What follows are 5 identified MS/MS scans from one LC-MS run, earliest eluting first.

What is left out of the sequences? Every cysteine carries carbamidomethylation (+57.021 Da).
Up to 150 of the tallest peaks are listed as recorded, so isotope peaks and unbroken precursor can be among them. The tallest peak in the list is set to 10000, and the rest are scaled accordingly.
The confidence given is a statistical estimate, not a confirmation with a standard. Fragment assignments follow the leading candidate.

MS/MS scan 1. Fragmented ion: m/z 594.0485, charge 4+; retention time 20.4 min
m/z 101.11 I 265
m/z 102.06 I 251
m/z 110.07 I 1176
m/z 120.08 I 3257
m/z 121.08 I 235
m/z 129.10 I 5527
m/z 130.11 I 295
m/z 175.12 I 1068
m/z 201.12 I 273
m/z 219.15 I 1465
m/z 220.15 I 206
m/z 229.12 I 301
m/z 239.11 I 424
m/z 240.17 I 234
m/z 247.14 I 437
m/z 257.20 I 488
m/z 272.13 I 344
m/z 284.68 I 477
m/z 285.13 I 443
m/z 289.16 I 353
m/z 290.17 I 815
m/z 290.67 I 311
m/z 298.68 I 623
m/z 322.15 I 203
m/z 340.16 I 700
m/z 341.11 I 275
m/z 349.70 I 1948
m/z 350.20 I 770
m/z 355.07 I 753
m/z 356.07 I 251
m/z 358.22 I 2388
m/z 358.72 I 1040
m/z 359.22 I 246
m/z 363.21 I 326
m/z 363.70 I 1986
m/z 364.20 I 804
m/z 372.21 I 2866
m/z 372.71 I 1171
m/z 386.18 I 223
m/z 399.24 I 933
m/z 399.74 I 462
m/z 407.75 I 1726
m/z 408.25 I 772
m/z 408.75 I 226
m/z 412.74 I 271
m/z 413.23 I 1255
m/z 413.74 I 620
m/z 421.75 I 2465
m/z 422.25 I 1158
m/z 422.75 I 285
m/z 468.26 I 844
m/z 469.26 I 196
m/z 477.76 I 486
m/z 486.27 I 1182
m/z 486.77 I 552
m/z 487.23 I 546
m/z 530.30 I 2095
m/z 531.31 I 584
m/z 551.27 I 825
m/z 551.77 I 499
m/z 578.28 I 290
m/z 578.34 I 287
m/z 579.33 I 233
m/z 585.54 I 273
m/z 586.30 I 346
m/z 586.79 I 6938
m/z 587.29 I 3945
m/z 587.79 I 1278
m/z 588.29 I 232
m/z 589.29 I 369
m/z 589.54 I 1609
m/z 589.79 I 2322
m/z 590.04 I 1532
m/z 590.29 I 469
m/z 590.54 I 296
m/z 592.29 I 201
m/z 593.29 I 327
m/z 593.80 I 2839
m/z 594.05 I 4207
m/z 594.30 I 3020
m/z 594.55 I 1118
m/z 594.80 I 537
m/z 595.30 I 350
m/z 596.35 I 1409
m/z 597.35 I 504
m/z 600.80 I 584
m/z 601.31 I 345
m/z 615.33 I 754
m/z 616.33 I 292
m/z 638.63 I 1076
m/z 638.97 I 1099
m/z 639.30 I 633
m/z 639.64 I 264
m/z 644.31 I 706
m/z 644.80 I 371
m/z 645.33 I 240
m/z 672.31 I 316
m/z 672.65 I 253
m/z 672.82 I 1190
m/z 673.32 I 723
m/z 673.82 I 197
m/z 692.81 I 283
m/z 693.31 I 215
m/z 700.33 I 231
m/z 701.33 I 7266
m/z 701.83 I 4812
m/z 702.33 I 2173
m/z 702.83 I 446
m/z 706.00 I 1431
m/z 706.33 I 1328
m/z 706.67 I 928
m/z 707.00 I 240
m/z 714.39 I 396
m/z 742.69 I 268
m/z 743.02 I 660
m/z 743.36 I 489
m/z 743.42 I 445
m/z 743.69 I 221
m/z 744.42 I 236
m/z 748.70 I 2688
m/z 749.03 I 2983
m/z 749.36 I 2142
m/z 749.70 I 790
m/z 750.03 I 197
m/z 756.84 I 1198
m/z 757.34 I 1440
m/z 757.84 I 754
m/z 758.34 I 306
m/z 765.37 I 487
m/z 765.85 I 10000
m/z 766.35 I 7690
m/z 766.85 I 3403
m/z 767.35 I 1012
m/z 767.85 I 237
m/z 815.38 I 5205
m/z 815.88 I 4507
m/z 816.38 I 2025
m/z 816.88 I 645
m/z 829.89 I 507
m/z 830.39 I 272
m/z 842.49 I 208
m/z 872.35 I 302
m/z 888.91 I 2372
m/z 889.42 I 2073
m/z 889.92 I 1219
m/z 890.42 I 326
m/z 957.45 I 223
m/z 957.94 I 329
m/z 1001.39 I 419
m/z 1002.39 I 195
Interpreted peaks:
175.12  y1 +R
289.16  y2 +N
530.30  y4 +QI
645.33  y5 +D
551.27  y9^2
586.79  y10^2 +A
644.31  y11^2 +D
672.82  y12^2 +G
701.33  y13^2 +G
765.85  y14^2 +E
815.38  y15^2 +V
888.91  y16^2 +F
957.45  y17^2 +H
638.63  y17^3
672.31  y18^3 +T
706.00  y19^3 +T
748.70  y20^3 +K
257.20  b2 +KK
129.10  b2^2
596.35  b5 +TTH
298.68  b5^2
743.42  b6 +F
372.21  b6^2
842.49  b7 +V
421.75  b7^2
486.27  b8^2 +E
600.80  b11^2 +GGD
272.13  y2-NH3
757.34  y6-NH3
578.28  y10-NH3^2
692.81  y13-NH3^2
756.84  y14-H2O^2
240.17  b2-NH3
578.34  b5-H2O
579.33  b5-NH3
290.17  b5-NH3^2
363.21  b6-H2O^2
363.70  b6-NH3^2
412.74  b7-H2O^2
413.23  b7-NH3^2
477.76  b8-NH3^2
592.29  b11-NH3^2
101.11  a1
589.29  precursor-H2O^4
589.54  precursor-NH3^4
593.80  precursor^4
201.12  internal-VE-CO
219.15  internal-FV-CO
229.12  internal-VE
239.11  internal-TH
247.14  internal-FV
285.13  internal-HF
322.15  internal-TTH-H2O
340.16  internal-TTH
386.18  internal-THF
468.26  internal-KTTH
487.23  internal-TTHF
102.06  imm E
110.07  imm H
120.08  imm F
121.08  imm F M+1
220.15  internal-FV-CO M+1
290.67  b5-NH3^2 M+1
364.20  b6-NH3^2 M+1
372.71  b6^2 M+1
413.74  b7-NH3^2 M+1
422.25  b7^2 M+1
422.75  b7^2 M+2
469.26  internal-KTTH M+1
486.77  b8^2 M+1
531.31  y4 M+1
551.77  y9^2 M+1
587.29  y10^2 M+1
587.79  y10^2 M+2
588.29  y10^2 M+3
589.79  precursor-NH3^4 M+1
590.04  precursor-NH3^4 M+2
590.29  precursor-NH3^4 M+3
594.05  precursor^4 M+1
594.30  precursor^4 M+2
594.55  precursor^4 M+3
597.35  b5 M+1
601.31  b11^2 M+1
638.97  y17^3 M+1
639.30  y17^3 M+2
639.64  y17^3 M+3
644.80  y11^2 M+1
672.65  y18^3 M+1
673.32  y12^2 M+1
673.82  y12^2 M+2
693.31  y13-NH3^2 M+1
701.83  y13^2 M+1
702.33  y13^2 M+2
702.83  y13^2 M+3
706.33  y19^3 M+1
706.67  y19^3 M+2
707.00  y19^3 M+3
744.42  b6 M+1
749.03  y20^3 M+1
749.36  y20^3 M+2
749.70  y20^3 M+3
758.34  y6-NH3 M+1
766.35  y14^2 M+1
766.85  y14^2 M+2
767.35  y14^2 M+3
815.88  y15^2 M+1
816.38  y15^2 M+2
816.88  y15^2 M+3
889.42  y16^2 M+1
889.92  y16^2 M+2
890.42  y16^2 M+3
957.94  y17^2 M+1
Putative peptide: KKTTHFVEGGDAGNREDQINR isolated at M+1 (fairly high)
Calculated monoisotopic mass: 2371.1629 Da
Observed mass: 2372.165 Da (M+1 peak)

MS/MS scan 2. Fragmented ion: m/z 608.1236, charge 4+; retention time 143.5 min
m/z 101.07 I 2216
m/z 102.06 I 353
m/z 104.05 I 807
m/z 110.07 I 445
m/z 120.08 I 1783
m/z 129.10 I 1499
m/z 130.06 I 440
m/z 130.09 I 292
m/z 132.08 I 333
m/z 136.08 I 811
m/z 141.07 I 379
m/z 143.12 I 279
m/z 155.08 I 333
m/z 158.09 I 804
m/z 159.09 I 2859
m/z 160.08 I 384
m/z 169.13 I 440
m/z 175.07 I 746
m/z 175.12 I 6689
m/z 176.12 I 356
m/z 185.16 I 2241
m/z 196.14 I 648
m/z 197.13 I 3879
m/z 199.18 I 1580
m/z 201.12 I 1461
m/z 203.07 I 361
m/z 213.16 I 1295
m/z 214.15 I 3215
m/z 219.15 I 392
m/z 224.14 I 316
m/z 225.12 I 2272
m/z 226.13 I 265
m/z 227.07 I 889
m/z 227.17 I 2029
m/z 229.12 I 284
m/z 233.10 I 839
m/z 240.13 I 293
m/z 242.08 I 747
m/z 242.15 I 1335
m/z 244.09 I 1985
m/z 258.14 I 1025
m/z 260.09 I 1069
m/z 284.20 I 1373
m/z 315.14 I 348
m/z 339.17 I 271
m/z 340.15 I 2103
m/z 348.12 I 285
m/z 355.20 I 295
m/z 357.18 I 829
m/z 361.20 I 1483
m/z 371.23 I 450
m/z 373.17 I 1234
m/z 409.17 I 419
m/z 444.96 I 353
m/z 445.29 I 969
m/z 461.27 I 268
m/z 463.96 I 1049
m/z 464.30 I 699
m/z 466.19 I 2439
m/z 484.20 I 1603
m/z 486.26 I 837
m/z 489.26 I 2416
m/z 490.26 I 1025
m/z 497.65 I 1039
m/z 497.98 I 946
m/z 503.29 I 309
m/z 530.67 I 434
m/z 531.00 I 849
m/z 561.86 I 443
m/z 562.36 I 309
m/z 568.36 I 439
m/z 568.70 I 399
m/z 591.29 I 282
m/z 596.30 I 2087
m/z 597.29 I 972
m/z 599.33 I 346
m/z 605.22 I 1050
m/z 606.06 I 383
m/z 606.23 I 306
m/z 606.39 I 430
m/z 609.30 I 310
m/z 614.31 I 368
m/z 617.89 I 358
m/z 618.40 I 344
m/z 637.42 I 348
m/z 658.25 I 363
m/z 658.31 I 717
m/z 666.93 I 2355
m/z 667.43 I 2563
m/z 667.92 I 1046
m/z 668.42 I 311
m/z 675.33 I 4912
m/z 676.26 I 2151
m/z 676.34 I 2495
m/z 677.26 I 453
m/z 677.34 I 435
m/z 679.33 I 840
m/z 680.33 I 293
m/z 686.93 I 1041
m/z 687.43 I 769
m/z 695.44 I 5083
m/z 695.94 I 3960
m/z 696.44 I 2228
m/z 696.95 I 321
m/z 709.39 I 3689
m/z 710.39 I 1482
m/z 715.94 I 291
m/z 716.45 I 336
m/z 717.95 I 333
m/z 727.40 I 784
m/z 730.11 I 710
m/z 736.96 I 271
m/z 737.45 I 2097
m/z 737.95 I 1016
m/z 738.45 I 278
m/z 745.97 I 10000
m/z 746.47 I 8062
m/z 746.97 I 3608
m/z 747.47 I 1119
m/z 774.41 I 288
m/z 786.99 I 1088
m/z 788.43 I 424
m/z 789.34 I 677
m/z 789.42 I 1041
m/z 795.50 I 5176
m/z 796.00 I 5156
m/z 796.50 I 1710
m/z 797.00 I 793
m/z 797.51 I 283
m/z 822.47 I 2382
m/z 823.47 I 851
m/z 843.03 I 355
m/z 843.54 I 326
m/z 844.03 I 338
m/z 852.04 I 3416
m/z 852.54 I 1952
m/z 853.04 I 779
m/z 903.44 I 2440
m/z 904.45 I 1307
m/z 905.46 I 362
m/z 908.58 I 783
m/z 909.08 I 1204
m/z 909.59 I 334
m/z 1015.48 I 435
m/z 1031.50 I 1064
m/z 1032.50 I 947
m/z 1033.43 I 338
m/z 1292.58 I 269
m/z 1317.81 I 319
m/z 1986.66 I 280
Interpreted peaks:
175.12  y1 +R
561.86  y9^2
618.40  y10^2 +L
666.93  y11^2 +P
444.96  y11^3
695.44  y12^2 +G
463.96  y12^3
745.97  y13^2 +T
497.65  y13^3
795.50  y14^2 +V
530.67  y14^3
852.04  y15^2 +L
568.36  y15^3
908.58  y16^2 +L
606.06  y16^3
357.18  b3 +[Carbamyl]-Q[Deamidated]LA
614.31  b6 +SGL
727.40  b7 +L
158.09  y1-NH3
686.93  y12-NH3^2
736.96  y13-H2O^2
737.45  y13-NH3^2
786.99  y14-NH3^2
843.03  y15-H2O^2
339.17  b3-H2O
340.15  b3-NH3
484.20  b5-NH3
596.30  b6-H2O
597.29  b6-NH3
709.39  b7-H2O
822.47  b8-H2O
258.14  a2
155.08  internal-GP
169.13  internal-VP-CO
185.16  internal-LV-CO
197.13  internal-VP
199.18  internal-LL-CO
201.12  internal-VT
213.16  internal-LV
227.17  internal-LL
284.20  internal-GLL
355.20  internal-VTGP
371.23  internal-SGLL
176.12  y1 M+1
464.30  y12^3 M+1
497.98  y13^3 M+1
562.36  y9^2 M+1
568.70  y15^3 M+1
606.39  y16^3 M+1
667.43  y11^2 M+1
687.43  y12-NH3^2 M+1
695.94  y12^2 M+1
696.44  y12^2 M+2
696.95  y12^2 M+3
710.39  b7-H2O M+1
737.95  y13-NH3^2 M+1
738.45  y13-NH3^2 M+2
746.47  y13^2 M+1
746.97  y13^2 M+2
747.47  y13^2 M+3
796.00  y14^2 M+1
796.50  y14^2 M+2
797.00  y14^2 M+3
823.47  b8-H2O M+1
843.54  y15-H2O^2 M+1
844.03  y15-H2O^2 M+2
852.54  y15^2 M+1
853.04  y15^2 M+2
909.08  y16^2 M+1
909.59  y16^2 M+2
Putative peptide: [Carbamyl]-Q[Deamidated]LASGLLLVTGPLVLNRVPLRR (fairly high)
Calculated monoisotopic mass: 2428.4642 Da
Error: +0.5 ppm
Observed mass: 2428.465 Da

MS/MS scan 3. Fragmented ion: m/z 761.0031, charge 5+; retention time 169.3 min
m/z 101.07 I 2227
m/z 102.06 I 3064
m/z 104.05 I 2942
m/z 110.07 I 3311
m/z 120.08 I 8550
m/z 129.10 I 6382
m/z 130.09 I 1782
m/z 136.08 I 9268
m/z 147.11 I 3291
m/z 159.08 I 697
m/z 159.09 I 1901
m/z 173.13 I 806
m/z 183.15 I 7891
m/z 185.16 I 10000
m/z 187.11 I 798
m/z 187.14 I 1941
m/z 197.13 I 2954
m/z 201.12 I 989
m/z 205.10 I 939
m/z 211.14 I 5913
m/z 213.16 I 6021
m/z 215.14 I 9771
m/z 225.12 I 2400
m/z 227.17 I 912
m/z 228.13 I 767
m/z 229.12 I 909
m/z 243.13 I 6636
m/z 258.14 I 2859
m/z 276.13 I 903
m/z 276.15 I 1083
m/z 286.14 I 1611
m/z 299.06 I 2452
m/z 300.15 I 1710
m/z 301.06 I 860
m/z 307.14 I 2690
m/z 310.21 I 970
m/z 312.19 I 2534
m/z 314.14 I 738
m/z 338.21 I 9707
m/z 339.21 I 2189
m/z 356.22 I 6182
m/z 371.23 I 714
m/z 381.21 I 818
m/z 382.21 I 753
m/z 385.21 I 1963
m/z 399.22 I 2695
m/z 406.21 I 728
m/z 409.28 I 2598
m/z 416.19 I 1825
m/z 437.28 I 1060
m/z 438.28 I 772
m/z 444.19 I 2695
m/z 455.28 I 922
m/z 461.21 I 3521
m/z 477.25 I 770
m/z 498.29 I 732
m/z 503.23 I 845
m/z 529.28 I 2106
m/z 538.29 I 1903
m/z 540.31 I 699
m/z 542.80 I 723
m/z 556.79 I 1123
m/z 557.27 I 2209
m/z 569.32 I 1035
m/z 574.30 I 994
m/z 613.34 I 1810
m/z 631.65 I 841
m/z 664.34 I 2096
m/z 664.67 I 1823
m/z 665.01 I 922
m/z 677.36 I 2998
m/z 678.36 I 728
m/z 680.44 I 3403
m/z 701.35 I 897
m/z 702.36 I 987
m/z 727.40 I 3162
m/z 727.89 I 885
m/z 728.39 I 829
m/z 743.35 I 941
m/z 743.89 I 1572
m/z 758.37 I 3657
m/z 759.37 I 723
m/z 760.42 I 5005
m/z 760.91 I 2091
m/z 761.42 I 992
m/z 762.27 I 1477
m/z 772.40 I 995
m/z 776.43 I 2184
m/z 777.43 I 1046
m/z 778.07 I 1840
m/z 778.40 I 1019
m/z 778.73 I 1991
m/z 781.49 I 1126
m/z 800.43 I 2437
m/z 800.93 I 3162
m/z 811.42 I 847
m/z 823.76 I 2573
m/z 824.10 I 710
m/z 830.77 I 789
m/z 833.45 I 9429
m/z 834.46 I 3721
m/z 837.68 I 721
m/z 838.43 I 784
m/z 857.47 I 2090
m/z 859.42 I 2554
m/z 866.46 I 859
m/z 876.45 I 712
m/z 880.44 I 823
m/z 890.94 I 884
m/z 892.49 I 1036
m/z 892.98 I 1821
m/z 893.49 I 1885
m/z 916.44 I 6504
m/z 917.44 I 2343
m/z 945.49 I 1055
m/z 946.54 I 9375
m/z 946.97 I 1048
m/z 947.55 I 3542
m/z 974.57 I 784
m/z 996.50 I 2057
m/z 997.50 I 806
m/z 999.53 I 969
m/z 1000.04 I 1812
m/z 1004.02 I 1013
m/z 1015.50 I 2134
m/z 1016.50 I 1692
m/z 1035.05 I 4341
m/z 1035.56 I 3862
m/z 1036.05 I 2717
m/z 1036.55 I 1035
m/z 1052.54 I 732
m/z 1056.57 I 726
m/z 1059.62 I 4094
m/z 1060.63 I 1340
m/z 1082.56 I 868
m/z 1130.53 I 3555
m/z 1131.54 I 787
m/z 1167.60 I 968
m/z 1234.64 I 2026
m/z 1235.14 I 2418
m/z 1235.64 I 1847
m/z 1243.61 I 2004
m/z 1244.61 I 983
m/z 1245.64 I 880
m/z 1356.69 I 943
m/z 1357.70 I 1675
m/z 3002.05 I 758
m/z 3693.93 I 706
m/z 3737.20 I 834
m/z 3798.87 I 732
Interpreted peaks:
147.11  y1 +K
276.15  y2 +E
538.29  y4 +YV
701.35  y5 +Y
758.37  y6 +G
859.42  y7 +T
916.44  y8 +G
1015.50  y9 +V
1130.53  y10 +D
1243.61  y11 +I
1356.69  y12 +L
243.13  b2 +EL
356.22  b3 +L
455.28  b4 +V
1234.64  b11
129.10  y1-H2O
130.09  y1-NH3
258.14  y2-H2O
225.12  b2-H2O
338.21  b3-H2O
437.28  b4-H2O
102.06  a1
215.14  a2
310.21  internal-LVP
312.19  internal-PLT
385.21  internal-IDVG
399.22  internal-PLTS
104.05  imm M
110.07  imm H
136.08  imm Y
339.21  b3-H2O M+1
759.37  y6 M+1
917.44  y8 M+1
1016.50  y9 M+1
1131.54  y10 M+1
1235.64  b11 M+1
1244.61  y11 M+1
Putative peptide: ELLVPLTSSMYVPGKLHDVEHVLIDVGTGYYVEK (fairly high)
Calculated monoisotopic mass: 3799.9747 Da
Error: +1.2 ppm
Observed mass: 3799.979 Da

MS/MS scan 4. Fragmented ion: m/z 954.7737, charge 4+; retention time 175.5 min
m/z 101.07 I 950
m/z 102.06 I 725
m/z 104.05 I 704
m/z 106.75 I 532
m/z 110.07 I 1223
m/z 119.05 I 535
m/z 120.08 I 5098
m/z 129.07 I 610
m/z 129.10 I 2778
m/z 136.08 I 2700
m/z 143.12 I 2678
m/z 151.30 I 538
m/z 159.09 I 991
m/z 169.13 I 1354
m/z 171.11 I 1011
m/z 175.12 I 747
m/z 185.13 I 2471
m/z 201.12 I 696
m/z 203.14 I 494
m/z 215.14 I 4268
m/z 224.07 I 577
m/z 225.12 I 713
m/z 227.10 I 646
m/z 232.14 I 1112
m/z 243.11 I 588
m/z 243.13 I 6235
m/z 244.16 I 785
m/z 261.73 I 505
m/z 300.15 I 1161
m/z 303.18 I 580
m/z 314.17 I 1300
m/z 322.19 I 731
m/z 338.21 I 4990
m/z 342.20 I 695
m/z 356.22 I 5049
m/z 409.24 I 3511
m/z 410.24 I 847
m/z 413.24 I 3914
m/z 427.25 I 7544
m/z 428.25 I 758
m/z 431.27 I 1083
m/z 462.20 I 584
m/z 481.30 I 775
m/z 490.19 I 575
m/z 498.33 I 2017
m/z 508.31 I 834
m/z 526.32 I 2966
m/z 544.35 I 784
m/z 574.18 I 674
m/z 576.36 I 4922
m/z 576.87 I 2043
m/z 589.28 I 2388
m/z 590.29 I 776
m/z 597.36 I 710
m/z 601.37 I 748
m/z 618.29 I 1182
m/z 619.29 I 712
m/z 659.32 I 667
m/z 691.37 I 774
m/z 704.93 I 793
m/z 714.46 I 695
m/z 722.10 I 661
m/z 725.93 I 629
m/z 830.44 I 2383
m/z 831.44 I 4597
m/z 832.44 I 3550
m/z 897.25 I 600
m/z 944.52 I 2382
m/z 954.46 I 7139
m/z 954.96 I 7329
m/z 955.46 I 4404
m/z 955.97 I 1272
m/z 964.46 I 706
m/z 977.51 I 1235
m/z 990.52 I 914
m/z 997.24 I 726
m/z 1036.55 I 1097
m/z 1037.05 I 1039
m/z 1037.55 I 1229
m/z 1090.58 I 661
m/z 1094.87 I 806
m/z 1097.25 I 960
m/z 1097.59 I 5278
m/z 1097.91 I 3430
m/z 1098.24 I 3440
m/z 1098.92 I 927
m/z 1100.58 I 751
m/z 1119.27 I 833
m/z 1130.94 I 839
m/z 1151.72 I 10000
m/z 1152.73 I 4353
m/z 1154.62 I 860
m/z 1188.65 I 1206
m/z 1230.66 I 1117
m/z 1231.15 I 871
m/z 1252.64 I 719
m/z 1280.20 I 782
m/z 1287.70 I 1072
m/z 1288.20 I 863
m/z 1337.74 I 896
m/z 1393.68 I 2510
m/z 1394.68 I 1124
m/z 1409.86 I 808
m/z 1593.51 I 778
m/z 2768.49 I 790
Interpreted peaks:
175.12  y1 +R
232.14  y2 +G
303.18  y3 +A
431.27  y4 +K
544.35  y5 +L
601.37  y6 +G
714.46  y7 +I
1151.72  y11
576.36  y11^2
704.93  y14^2 +SAV
1036.55  y21^2
691.37  y21^3
1100.58  y22^2 +Q
1230.66  y24^2 +FL
1097.25  y31^3
243.13  b2 +EL
356.22  b3 +L
427.25  b4 +A
526.32  b5 +V
225.12  b2-H2O
338.21  b3-H2O
409.24  b4-H2O
508.31  b5-H2O
1337.74  b12-H2O
102.06  a1
215.14  a2
498.33  a5
129.07  internal-AG
143.12  internal-AV-CO
171.11  internal-AV
185.13  internal-LA
243.11  internal-QGG
490.19  internal-PDNY
618.29  internal-PDNYK
101.07  imm Q
120.08  imm F
136.08  imm Y
410.24  b4-H2O M+1
428.25  b4 M+1
576.87  y11^2 M+1
619.29  internal-PDNYK M+1
1037.05  y21^2 M+1
1037.55  y21^2 M+2
1097.59  y31^3 M+1
1152.73  y11 M+1
1231.15  y24^2 M+1
Putative peptide: ELLAVPDNYKVIFLQGGGCGQFSAVPLNLIGLKAGR isolated at M+1 (fairly high)
Calculated monoisotopic mass: 3814.0604 Da
Observed mass: 3815.066 Da (M+1 peak)

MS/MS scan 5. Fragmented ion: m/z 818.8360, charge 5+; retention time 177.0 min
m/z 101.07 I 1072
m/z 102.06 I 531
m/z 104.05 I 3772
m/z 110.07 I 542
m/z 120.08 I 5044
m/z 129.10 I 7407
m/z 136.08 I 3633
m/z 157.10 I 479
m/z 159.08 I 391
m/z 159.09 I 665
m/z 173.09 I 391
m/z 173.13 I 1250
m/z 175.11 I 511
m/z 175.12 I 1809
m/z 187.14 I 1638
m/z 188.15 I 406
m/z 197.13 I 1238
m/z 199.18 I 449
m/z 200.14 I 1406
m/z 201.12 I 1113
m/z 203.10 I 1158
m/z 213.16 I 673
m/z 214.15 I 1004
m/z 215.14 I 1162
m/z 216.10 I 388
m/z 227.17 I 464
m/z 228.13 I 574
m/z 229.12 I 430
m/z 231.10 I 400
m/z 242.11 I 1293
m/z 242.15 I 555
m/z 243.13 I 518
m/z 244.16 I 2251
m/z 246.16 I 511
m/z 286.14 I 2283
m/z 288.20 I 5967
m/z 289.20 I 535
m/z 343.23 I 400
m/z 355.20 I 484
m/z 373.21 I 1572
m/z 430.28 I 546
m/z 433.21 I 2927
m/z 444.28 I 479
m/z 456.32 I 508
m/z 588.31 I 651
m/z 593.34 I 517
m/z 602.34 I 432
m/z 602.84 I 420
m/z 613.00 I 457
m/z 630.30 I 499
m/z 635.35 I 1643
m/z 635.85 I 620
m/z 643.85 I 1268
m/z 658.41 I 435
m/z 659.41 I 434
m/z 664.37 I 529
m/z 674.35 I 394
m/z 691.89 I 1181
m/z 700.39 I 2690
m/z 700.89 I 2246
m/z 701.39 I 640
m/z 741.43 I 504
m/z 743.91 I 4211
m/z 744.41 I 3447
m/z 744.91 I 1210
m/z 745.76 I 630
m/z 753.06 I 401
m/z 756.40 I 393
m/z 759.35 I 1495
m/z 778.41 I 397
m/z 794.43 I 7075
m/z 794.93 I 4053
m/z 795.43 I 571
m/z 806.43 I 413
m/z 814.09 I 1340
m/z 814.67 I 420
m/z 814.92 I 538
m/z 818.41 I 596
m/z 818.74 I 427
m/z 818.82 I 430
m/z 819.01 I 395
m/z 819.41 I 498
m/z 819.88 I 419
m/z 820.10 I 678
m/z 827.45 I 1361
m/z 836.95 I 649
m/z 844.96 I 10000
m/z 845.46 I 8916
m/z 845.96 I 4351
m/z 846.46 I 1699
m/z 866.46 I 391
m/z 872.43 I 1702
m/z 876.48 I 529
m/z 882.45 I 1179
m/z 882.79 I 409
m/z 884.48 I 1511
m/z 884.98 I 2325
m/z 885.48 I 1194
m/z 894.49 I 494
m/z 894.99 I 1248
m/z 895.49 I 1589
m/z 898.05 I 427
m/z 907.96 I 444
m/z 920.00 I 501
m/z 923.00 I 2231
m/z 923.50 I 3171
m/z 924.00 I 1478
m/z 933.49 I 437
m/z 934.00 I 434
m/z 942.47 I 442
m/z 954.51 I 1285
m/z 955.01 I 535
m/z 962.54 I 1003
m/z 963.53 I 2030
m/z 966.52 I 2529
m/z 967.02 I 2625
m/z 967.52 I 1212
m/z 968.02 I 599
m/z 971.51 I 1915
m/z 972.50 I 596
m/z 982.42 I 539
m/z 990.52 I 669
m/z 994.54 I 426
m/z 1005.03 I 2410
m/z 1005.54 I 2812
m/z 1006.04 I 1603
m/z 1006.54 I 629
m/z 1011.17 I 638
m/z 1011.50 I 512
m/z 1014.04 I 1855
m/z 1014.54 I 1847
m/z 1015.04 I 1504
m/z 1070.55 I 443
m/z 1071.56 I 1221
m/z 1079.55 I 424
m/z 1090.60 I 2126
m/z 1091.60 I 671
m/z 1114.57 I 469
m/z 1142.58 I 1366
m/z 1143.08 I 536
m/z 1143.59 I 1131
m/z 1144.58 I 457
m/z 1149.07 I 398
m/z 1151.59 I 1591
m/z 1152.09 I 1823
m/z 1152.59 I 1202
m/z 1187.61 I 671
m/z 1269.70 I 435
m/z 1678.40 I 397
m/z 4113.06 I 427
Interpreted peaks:
175.12  y1 +R
288.20  y2 +L
588.31  y5 +NAD
643.85  y11^2
700.39  y12^2 +L
743.91  y13^2 +S
794.43  y14^2 +T
844.96  y15^2 +T
894.49  y16^2 +V
923.00  y17^2 +G
966.52  y18^2 +S
215.14  b2 +TL
343.23  b3 +K
456.32  b4 +L
658.41  b6 +TT
778.41  b14^2
884.48  b16^2 +LV
963.53  b18^2 +SA
1014.04  b19^2 +T
1079.55  b20^2 +M
1151.59  b22^2 +SG
197.13  b2-H2O
954.51  b18-H2O^2
1005.03  b19-H2O^2
1070.55  b20-H2O^2
1114.57  b21-NH3^2
1142.58  b22-H2O^2
187.14  a2
129.10  internal-GV-CO
157.10  internal-GV
159.08  internal-SA
173.09  internal-AT
173.13  internal-VT-CO
175.11  internal-TT-CO
200.14  internal-LN-CO
201.12  internal-VT
203.10  internal-TT
213.16  internal-LV
214.15  internal-QL-CO
228.13  internal-LN
229.12  internal-DL
242.15  internal-QL
286.14  internal-GDL
444.28  internal-KLTT
101.07  imm Q
104.05  imm M
110.07  imm H
120.08  imm F
136.08  imm Y
188.15  a2 M+1
289.20  y2 M+1
659.41  b6 M+1
700.89  y12^2 M+1
701.39  y12^2 M+2
744.41  y13^2 M+1
744.91  y13^2 M+2
794.93  y14^2 M+1
795.43  y14^2 M+2
845.46  y15^2 M+1
845.96  y15^2 M+2
846.46  y15^2 M+3
884.98  b16^2 M+1
885.48  b16^2 M+2
894.99  y16^2 M+1
895.49  y16^2 M+2
923.50  y17^2 M+1
924.00  y17^2 M+2
955.01  b18-H2O^2 M+1
967.02  y18^2 M+1
967.52  y18^2 M+2
968.02  y18^2 M+3
1005.54  b19-H2O^2 M+1
1006.04  b19-H2O^2 M+2
1006.54  b19-H2O^2 M+3
1014.54  b19^2 M+1
1015.04  b19^2 M+2
1143.08  b22-H2O^2 M+1
1143.59  b22-H2O^2 M+2
1152.09  b22^2 M+1
1152.59  b22^2 M+2
Putative peptide: TLKLTTPTYGDLNHLVSATMSGVTTSLRFPGQLNADLR isolated at M+1 (fairly high)
Calculated monoisotopic mass: 4088.1365 Da
Observed mass: 4089.144 Da (M+1 peak)

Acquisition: Species sampled: Homo sapiens. The proteins were cleaved with trypsin. The fragmentation method was HCD.